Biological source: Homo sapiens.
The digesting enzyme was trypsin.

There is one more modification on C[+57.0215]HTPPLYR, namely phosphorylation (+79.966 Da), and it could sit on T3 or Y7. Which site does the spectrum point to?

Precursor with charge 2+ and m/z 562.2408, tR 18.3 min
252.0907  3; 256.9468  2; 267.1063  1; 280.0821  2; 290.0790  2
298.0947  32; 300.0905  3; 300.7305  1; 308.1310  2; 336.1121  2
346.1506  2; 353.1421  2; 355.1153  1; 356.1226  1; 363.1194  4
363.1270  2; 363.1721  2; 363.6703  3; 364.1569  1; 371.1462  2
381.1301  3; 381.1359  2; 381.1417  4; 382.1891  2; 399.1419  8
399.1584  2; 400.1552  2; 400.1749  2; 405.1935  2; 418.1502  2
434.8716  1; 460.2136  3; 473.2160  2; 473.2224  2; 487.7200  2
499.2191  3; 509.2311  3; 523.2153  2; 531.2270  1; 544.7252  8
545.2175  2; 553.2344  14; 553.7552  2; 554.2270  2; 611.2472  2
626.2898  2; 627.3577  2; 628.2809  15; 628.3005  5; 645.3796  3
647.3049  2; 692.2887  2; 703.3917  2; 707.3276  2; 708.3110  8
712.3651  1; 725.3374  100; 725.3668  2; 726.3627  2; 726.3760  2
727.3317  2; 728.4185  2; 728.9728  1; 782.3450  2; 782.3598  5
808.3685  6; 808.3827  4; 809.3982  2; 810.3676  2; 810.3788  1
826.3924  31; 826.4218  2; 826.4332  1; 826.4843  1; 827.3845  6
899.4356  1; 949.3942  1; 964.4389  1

Site = Y7; peptide = C[+57.0215]HTPPLY[+79.9663]R. Judged by b3 at 399.1419, y4 at 628.2809 and y5 at 725.3374, the fit is to Y7 and not to T3.

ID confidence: near certain
Fragment matches: 418.15 [y2], 531.23 [y3], 628.28 [y4], 725.34 [y5], 363.17 [y5++], 826.39 [y6], 298.09 [b2], 399.14 [b3], 611.25 [y4-NH3], 708.31 [y5-NH3], 808.37 [y6-H2O], 473.22 [y7-H2O++], 280.08 [b2-H2O], 381.14 [b3-H2O], 371.15 [a3], 553.23 [prec-H2O++]